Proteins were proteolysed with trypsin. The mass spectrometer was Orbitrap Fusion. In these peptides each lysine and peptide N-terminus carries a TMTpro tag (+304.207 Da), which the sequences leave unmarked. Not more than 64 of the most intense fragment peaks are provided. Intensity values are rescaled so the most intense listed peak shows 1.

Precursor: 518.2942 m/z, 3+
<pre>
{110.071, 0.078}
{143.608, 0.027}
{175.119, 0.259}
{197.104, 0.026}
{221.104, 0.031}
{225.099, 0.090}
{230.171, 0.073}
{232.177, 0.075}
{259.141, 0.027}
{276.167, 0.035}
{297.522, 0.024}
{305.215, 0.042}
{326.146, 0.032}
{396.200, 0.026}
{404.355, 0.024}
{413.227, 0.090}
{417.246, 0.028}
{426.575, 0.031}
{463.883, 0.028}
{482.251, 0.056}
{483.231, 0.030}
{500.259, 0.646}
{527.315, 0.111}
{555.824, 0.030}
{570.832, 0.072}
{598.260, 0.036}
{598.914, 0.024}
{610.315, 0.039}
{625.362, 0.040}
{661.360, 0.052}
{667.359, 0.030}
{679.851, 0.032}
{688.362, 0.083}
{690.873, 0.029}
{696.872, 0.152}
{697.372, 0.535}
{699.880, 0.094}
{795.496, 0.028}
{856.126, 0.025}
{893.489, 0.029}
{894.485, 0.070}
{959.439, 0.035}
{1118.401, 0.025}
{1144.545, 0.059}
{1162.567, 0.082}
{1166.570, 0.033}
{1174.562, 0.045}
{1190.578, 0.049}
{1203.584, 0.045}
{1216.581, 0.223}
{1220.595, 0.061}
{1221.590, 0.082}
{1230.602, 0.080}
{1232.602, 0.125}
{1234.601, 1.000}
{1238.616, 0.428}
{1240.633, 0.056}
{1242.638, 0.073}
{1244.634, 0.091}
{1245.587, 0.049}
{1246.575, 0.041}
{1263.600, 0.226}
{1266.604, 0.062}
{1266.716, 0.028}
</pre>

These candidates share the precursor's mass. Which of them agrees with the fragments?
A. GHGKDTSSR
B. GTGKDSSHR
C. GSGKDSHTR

(C)
b and y ion matches: 1 for A, 1 for B and 6 for C.

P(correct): 98%
Marked peaks:
- 500.26: y4
- 175.12: y1
- 527.32: b5^2
- 413.23: y3
- 110.07: immonium H
- 570.83: b6^2
- 482.25: y4-H2O
- 305.22: intact tag
- 598.26: y5-NH3
- 276.17: y2
- 326.15: internal-SHT
- 483.23: y4-NH3
- 259.14: y2-NH3
- 396.20: y3-NH3